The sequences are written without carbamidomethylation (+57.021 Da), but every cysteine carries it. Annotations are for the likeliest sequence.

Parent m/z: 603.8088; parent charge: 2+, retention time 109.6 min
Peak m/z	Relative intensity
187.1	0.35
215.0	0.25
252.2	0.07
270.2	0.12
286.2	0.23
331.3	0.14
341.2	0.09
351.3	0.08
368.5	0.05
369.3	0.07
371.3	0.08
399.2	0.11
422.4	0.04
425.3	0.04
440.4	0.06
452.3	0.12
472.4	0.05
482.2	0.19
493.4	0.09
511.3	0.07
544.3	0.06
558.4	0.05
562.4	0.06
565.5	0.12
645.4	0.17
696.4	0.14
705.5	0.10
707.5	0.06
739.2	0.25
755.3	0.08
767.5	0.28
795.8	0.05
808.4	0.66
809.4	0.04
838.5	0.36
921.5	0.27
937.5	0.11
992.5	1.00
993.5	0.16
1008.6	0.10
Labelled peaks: 425.3: y3 +DYK; 482.2: y4 +G; 645.4: y5 +Y; 808.4: y6 +Y; 921.5: y7 +I; 992.5: y8 +A; 215.0: b2 +TI; 286.2: b3 +A; 399.2: b4 +I; 562.4: b5 +Y; 452.3: y7-H2O(2+); 544.3: b5-H2O; 707.5: b6-H2O; 187.1: a2; 371.3: a4; 809.4: y6 13C; 993.5: y8 13C
Sequence: TIAIYYGDYK
Probability correct: 0.99
Formula: C58H83N11O17; Theoretical neutral mass: 1205.5968 Da; Precursor mass error: +5.1 ppm; Matched intensity: 60%; Bonds covered: 6 of 9; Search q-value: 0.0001; Observed mass: 1205.603 Da; Order taken from the database: T1-I2, D8-K10

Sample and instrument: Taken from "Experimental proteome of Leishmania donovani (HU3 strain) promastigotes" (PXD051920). organism=Leishmania donovani. Sample details: strain: HU3; material: promastigote cells; time: mid-logarithmic growth phase; medium: RPMI with 10% fetal bovine serum and hemin. Proteolysis: trypsin. Acquisition was done on LTQ Orbitrap Velos. Fragment tolerance: 0.5 m/z.